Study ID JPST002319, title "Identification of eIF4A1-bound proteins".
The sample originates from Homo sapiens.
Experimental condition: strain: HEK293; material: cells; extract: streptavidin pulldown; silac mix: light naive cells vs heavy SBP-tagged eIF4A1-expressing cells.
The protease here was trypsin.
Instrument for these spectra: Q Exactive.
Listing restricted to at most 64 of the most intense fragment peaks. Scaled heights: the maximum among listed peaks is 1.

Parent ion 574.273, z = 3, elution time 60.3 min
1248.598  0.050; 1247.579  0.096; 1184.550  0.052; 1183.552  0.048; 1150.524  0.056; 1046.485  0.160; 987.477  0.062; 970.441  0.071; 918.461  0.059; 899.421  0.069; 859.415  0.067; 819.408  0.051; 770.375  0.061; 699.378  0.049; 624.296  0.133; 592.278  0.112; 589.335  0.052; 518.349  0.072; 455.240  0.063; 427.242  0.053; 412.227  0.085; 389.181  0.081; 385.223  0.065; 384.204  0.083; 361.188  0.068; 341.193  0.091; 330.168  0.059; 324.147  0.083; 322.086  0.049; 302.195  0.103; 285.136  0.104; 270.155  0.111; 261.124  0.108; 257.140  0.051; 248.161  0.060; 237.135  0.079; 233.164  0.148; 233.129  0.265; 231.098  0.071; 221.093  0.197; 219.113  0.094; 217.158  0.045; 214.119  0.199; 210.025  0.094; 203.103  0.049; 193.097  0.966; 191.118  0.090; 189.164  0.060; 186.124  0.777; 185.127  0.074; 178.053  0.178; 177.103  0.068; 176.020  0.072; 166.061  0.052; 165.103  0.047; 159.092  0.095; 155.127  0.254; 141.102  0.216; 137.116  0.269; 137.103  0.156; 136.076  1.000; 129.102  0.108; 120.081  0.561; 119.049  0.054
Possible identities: {"GYAFVHFETQEAADK[Label:13C(6)15N(2)]": "99%"}
Mods: a heavy SILAC label on K15; Chemical formula: C72[13C]6H109N17[15N]2O25; Theoretical neutral mass: 1719.7984 Da; Share of listed intensity explained: 53%; Species: Homo sapiens
Marked peaks: y1 155.127 | y2 270.155 | y3 341.193 | y4 412.227 | y7 770.375 | y8 899.421 | y9 1046.485 | y10 1183.552 | y10 2+ 592.278 | b2 221.093 | y1-H2O 137.116 | a2 193.097 | internal-AF-CO 191.118 | internal-ET-CO 203.103 | internal-AF 219.113 | internal-ET 231.098 | internal-VH 237.135 | internal-HF-CO 257.140 | internal-HF 285.136 | internal-FVH 384.204 | internal-AFVH 455.240 | immonium F 120.081 | immonium Y 136.076 | y10 isotope 1184.550